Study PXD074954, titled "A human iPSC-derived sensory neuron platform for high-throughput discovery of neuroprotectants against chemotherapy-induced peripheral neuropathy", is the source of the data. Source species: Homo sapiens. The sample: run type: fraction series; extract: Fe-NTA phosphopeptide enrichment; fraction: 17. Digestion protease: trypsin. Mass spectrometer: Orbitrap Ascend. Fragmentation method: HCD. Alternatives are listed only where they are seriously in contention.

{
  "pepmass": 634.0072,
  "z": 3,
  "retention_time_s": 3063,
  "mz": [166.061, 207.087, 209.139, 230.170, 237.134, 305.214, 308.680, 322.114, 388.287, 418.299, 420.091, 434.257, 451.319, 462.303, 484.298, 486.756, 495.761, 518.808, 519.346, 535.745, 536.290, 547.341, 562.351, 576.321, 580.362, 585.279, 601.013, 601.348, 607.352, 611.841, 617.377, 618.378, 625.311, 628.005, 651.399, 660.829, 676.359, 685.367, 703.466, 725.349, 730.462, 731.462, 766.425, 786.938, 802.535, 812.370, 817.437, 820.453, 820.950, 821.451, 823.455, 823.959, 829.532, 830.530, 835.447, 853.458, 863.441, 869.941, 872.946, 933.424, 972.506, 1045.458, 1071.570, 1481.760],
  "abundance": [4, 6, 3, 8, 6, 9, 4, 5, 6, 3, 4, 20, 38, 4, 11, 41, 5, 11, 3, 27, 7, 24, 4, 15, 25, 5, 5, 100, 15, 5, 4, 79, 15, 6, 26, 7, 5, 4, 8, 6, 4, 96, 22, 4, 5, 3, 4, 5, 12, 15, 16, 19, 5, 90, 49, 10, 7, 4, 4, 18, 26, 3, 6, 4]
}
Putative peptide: [+304.2071]-EIAIVHS[+79.9663]DAEK[+304.2071]
Reliability: 0.99
PTMs: a TMTpro tag on the N-terminus, phosphorylation on S7 and a TMTpro tag on K11
Theoretical neutral mass: 1899.0000 Da
Explained intensity: 81%
Cleavages seen: 10 of 10
Species: Homo sapiens
Neutral mass: 1899.000 Da
Peak labels: 451.319 is y1; 580.362 is y2; 651.399 is y3; 766.425 is y4; 933.424 is y5; 535.745 is y6^2; 585.279 is y7^2; 434.257 is b1; 547.341 is b2; 618.378 is b3; 731.462 is b4; 830.530 is b5; 484.298 is b6^2; 625.311 is b8^2; 660.829 is b9^2; 725.349 is b10^2; 562.351 is y2-H2O; 835.447 is y5-H3PO4; 972.506 is y6-H3PO4; 486.756 is y6-H3PO4^2; 1071.570 is y7-H3PO4; 536.290 is y7-H3PO4^2; 518.808 is b7-H3PO4^2; 576.321 is b8-H3PO4^2; 611.841 is b9-H3PO4^2; 676.359 is b10-H3PO4^2; 519.346 is a2; 703.466 is a4; 802.535 is a5; 601.348 is parent-H3PO4^3; 628.005 is parent-H2O^3; 209.139 is int VH-CO; 237.134 is int VH; 420.091 is int HS[+79.9663]D; 305.214 is intact tag